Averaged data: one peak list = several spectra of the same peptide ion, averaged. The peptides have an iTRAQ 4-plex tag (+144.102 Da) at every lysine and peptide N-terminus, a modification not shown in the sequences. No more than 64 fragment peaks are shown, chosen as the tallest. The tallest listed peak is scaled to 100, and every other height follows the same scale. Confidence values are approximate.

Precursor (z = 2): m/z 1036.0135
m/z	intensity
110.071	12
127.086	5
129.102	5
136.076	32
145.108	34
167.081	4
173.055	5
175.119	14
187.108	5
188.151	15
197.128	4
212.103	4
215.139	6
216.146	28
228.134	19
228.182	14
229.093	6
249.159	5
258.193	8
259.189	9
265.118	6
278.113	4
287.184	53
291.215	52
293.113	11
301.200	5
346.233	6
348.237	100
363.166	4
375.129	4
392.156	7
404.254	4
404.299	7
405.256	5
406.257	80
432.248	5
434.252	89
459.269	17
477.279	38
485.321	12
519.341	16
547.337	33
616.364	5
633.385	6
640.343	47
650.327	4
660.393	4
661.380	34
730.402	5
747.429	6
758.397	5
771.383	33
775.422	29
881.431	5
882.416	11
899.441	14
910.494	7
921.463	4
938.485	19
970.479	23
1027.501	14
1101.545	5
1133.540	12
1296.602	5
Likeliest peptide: AAFLNNYYAQMYEGK (confidence 99%)
Molecular formula: C90[13C]6H139N21[15N]2O26S
Calculated monoisotopic mass: 2070.0124 Da
Intensity explained: 86%
Order taken from the database: none
Matched peaks:
ion	m/z
y1+	291.215
y2+	348.237
y3+	477.279
y4+	640.343
y5+	771.383
y6+	899.441
y7+	970.479
y8+	1133.540
y9+	1296.602
b1+	216.146
b2+	287.184
b3+	434.252
b4+	547.337
b5+	661.380
b6+	775.422
b7+	938.485
b8+	1101.545
y3-H2O+	459.269
y6-H2O+	881.431
y6-NH3+	882.416
b6-NH3+	758.397
b7-NH3+	921.463
a1+	188.151
a2+	259.189
a3+	406.257
a4+	519.341
a5+	633.385
a6+	747.429
a7+	910.494
parent-NH3++	1027.501
internal-LN	228.134
internal-NN	229.093
internal-YE-CO	265.118
internal-NY	278.113
internal-YE	293.113
internal-YAQ	363.166
internal-NNY	392.156
imm(Y)	136.076
intact tag	145.108

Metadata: The sample analysed here came from Plasmodium falciparum. Fragmentation method: HCD.